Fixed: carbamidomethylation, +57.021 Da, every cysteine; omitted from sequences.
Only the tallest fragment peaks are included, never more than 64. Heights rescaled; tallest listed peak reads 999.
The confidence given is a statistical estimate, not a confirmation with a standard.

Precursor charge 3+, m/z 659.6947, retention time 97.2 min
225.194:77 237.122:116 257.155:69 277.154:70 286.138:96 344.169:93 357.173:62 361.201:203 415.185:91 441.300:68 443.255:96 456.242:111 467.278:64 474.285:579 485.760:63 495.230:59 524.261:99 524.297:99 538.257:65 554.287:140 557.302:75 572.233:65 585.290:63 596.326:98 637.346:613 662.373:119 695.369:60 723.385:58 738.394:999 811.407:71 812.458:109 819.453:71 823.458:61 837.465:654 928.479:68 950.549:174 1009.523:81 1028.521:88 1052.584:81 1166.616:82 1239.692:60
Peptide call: GLEGVELLDTLVTYLWR
Confidence: almost certain
Next best: -
PTMs: none
Chemical formula: C92H145N21O27
Mass error: +0.2 ppm
Explained intensity: 68%
Neutral mass: 1976.062 Da
Order taken from the database: G1-G4, D9-T10, W16-R17
Assignments:
225.194 77 unknown
237.122 116 unknown
257.155 69 unknown
277.154 70 int(YL)
286.138 96 unknown
344.169 93 y2-NH3
357.173 62 b4
361.201 203 y2
415.185 91 int(EGVE)
441.300 68 unknown
443.255 96 int(LLDT)
456.242 111 b5
467.278 64 unknown
474.285 579 y3
485.760 63 unknown
495.230 59 unknown
524.261 99 unknown
524.297 99 unknown
538.257 65 unknown
554.287 140 unknown
557.302 75 unknown
572.233 65 unknown
585.290 63 b6
596.326 98 unknown
637.346 613 y4
662.373 119 unknown
695.369 60 unknown
723.385 58 unknown
738.394 999 y5
811.407 71 unknown
812.458 109 unknown
819.453 71 y6-H2O
823.458 61 unknown
837.465 654 y6
928.479 68 unknown
950.549 174 y7
1009.523 81 b10-H2O
1028.521 88 unknown
1052.584 81 unknown
1166.616 82 y9
1239.692 60 b12

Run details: The sample is from Arabidopsis thaliana. Sample details: extract: IgG bead affinity purification, in-gel tryptic digest. The proteins had been digested by trypsin. MS/MS acquired on maXis.